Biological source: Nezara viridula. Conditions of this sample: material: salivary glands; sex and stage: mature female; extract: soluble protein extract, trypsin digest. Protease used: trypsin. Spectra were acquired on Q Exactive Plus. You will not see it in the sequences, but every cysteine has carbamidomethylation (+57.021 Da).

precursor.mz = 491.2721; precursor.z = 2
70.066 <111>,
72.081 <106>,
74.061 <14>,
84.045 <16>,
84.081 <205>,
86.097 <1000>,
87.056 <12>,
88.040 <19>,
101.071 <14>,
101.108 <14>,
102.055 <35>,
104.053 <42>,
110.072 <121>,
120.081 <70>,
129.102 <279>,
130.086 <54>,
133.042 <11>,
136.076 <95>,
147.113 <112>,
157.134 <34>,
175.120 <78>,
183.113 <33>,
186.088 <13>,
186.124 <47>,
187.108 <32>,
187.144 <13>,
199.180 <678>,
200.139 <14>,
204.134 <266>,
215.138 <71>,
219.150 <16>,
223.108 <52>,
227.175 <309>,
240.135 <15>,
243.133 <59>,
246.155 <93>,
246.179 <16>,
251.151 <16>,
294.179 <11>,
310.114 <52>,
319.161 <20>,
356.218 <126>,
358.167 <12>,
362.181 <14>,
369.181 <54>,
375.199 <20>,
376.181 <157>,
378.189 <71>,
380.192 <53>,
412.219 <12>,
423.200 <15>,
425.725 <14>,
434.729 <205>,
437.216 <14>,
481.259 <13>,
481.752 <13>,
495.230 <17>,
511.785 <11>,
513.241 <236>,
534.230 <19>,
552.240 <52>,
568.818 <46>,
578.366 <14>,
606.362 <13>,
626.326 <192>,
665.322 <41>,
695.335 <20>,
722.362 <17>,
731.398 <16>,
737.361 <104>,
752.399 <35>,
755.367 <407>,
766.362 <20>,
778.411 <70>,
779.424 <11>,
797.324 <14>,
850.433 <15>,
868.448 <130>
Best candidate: LLELHGDGK - firm, 99%
Elemental formula: C43H72N12O14
Calculated mass: 980.5291 Da
Share of listed intensity explained: 81%
Organism: Nezara viridula
Observed mass: 980.530 Da
Peak annotations:
- 86.10: immonium L/I
- 199.18: a2+
- 755.37: y7+
- 227.18: b2+
- 129.10: y1-H2O+
- 204.13: y2+
- 513.24: y5+
- 434.73: y8++
- 84.08: immonium K-NH3
- 626.33: y6+
- 376.18: y4+
- 868.45: y8+
- 356.22: b3+
- 110.07: immonium H
- 147.11: y1+
- 737.36: y7-H2O+
- 215.14: LE-CO internal
- 378.19: y7++
- 778.41: b7+
- 243.13: LE internal
- 369.18: y7-H2O++
- 130.09: y1-NH3+
- 380.19: ELH internal
- 310.11: HGD internal
- 186.12: y2-H2O+
- 102.06: immonium E
- 187.11: y2-NH3+
- 319.16: y3+
- 88.04: immonium D
- 495.23: y5-H2O+
- 84.05: immonium E-H2O
- 251.15: LH internal
- 423.20: LHGD internal
- 425.73: y8-H2O++
- 578.37: a5+
- 437.22: ELHG internal
- 362.18: ELH-H2O internal
- 101.11: immonium K
- 606.36: b5+